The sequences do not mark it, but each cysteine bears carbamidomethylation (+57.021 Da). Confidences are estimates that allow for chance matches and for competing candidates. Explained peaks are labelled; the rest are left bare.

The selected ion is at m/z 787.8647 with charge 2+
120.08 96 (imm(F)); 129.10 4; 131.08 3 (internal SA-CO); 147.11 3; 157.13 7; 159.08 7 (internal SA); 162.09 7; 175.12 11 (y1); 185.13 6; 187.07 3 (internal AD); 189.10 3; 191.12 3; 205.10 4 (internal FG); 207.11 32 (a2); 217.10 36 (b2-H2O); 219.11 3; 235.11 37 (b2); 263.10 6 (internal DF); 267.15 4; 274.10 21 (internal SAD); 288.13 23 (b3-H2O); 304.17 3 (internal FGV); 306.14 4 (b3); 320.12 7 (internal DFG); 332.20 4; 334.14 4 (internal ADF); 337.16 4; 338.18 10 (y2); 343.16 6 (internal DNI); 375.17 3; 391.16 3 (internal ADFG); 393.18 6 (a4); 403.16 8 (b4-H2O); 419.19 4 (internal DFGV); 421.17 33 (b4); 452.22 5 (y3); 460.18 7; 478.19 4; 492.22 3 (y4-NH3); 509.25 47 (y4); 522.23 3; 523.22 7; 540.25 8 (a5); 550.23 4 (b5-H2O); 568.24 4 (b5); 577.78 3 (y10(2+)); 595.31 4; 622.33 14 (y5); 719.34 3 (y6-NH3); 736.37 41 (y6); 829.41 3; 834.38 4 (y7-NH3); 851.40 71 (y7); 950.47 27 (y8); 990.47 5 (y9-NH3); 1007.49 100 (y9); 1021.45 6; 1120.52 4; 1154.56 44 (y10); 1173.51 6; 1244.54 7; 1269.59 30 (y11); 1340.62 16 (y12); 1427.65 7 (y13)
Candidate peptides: {"FSADFGVDNIGNYR": 0.99}
Chemical formula: C70H99N19O23
Calculated monoisotopic mass: 1573.7161 Da
Error: -0.8 ppm
Explained intensity: 89%
Bond coverage: 13 of 13
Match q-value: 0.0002
Protein: TonB-dependent receptor (F7D13_11040, A0ABX6EM50)
Precursor neutral mass: 1573.715 Da

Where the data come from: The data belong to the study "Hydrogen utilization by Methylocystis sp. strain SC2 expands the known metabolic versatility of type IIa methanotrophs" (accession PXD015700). organism=Methylocystis hydrogenophila. Experimental condition: strain: SC2; material: cells. Protein cleavage by trypsin. Mass spectrometer used: Q Exactive.